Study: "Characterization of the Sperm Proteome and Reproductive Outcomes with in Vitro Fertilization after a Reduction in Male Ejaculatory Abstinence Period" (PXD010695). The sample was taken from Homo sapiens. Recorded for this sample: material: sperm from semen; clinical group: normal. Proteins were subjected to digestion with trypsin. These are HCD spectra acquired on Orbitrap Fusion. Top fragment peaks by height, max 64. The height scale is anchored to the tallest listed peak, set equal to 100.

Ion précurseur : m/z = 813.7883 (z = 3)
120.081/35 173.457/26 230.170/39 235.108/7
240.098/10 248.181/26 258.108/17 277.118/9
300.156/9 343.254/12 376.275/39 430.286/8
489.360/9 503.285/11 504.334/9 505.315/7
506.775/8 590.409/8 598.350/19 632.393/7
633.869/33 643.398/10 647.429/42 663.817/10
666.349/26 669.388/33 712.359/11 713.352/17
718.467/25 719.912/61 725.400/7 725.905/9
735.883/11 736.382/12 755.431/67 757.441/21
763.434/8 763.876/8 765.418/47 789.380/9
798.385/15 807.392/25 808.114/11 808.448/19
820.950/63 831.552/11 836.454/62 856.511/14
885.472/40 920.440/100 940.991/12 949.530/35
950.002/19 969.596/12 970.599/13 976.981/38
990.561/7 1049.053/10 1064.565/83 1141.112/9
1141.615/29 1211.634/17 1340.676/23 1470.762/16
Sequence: (tmt)-ISVNNVLPVFDNLMQQK(tmt), carrying a sodium ion in place of a proton (+21.982 Da) at an undetermined site
Certainty: good, 90%
Also possible: none close
Protein match: Cathepsin D (CTSD, P07339)
Location: 206-222
Organism: Homo sapiens
Observed mass: 2438.343 Da
Annotation:
mz,ion
120.081,imm F
230.170,cleaved tag
343.254,b1
376.275,y1
430.286,b2
504.334,y2
632.393,y3
643.398,b4
735.883,y10^2+
736.382,y10^2+ isotope
757.441,b5
763.434,y4
808.114,prec-NH3^3+
808.448,prec-NH3^3+ isotope
856.511,b6
969.596,b7
970.599,b7 isotope
990.561,y6
1049.053,y16^2+
1470.762,y10